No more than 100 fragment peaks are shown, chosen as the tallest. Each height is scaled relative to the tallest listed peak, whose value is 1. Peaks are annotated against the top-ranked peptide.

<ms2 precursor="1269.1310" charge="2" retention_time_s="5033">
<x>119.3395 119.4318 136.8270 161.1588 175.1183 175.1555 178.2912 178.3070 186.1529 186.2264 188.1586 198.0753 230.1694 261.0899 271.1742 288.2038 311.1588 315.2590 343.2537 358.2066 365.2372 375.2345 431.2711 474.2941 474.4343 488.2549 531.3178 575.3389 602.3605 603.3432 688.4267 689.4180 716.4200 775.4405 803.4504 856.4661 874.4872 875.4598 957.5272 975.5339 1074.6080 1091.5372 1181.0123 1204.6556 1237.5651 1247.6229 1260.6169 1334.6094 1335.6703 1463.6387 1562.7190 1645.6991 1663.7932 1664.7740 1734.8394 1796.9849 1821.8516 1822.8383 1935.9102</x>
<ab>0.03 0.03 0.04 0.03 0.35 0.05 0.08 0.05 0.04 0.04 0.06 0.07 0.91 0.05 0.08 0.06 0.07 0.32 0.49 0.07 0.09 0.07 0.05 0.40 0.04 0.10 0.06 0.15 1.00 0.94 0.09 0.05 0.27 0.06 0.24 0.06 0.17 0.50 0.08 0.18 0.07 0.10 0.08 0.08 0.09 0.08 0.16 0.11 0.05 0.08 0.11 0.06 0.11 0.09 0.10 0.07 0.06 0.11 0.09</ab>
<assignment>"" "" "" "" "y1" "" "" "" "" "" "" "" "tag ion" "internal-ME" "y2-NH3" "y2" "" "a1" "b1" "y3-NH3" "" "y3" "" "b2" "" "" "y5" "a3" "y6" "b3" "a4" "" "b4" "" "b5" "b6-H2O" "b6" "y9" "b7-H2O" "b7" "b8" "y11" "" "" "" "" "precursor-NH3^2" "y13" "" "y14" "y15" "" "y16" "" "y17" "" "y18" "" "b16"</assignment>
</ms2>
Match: [TMT6plex]-LMELSATVENETDTGDAGVSLR (99%)
Chemical formula: C102[13C]4H178N27[15N]O41S
Calculated monoisotopic mass: 2536.2530 Da
Mass error: -2.2 ppm
Cleavages seen: 16 of 21
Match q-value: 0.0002
Organism: Mus musculus
Measured neutral mass: 2536.247 Da
Residues whose order the peaks leave open: N10-E11, T12-D13, T14-D16, G18-V19

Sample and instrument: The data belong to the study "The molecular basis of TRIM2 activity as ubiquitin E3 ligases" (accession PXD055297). Species in the dataset: Homo sapiens and Mus musculus. Recorded for this sample: method: TMT isobaric labelling, high pH reversed-phase fractionation, nanoLC-MS/MS DDA; fraction: fraction 10. The peptides result from digestion with trypsin. The experiment used HCD for fragmentation.